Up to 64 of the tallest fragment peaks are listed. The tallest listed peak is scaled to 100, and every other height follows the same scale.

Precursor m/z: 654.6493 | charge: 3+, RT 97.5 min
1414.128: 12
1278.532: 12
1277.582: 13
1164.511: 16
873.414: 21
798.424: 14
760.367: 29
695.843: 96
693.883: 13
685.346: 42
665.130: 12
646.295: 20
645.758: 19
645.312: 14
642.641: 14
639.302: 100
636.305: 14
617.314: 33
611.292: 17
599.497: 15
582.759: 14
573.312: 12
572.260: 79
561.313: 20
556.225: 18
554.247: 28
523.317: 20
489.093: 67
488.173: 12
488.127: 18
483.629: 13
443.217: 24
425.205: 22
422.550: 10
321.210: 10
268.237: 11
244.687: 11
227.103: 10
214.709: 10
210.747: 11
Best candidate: ETEDVNLAYEILEPEPT
P(correct): 90%
Modified residues: none
Calculated monoisotopic mass: 1960.9153 Da
Stretches of unproven order: E1-E10, P14-T17
Annotated peaks: y4 443.217, y5 572.260, y6 685.346, y7 798.424, b10 1164.511, b11 1277.582, y4-H2O 425.205, y5-H2O 554.247, b5-H2O 556.225

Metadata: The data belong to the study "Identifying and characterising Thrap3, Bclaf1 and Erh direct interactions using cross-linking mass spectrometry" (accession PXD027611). Species of origin: Mus musculus. Conditions of this sample: strain: mouse embryonic stem cells; material: nuclear extract; treatment: DSSO cross-linking; extract: anti-ARID1A immunoprecipitation, high-pH reversed-phase fractionated. Cleaved with trypsin. Run on Orbitrap Fusion Lumos, fragmented with CID.